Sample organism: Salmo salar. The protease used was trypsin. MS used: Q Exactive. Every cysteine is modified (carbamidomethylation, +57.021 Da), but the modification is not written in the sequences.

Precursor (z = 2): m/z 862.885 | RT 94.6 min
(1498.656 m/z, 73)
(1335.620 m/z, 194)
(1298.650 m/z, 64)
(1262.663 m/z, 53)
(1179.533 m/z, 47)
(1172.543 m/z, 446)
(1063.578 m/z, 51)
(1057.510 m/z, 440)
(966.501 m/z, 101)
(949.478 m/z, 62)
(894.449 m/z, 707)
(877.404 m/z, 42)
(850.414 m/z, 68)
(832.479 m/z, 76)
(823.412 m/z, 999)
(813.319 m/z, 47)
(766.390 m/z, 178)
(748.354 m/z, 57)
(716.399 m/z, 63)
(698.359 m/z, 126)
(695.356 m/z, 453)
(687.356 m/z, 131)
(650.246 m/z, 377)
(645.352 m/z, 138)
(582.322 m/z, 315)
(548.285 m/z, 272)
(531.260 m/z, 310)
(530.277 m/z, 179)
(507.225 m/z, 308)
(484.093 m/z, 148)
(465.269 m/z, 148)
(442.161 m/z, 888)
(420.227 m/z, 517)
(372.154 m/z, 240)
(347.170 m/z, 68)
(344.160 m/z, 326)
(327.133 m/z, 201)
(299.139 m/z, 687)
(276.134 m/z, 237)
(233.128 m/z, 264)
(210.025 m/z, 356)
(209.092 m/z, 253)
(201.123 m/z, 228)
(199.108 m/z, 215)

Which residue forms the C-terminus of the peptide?
Lysine (K)

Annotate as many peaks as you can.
{"y3 +CLK": 420.227, "y4 +Q": 548.285, "y5 +F": 695.356, "y6 +A": 766.390, "y7 +G": 823.412, "y8 +A": 894.449, "y9 +Y": 1057.510, "y10 +D": 1172.543, "y12 +YY": 1498.656, "y4-H2O": 530.277, "y4-NH3": 531.260, "b2-H2O": 209.092, "b3-H2O": 372.154, "b5-H2O": 650.246, "a2": 199.108, "internal-FQ": 276.134, "internal-YY-CO": 299.139, "internal-YY": 327.133, "internal-AFQ": 347.170, "internal-YYD": 442.161}

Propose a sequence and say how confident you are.
EPYYDYAGAFQCLK
Confidence: secure, 99%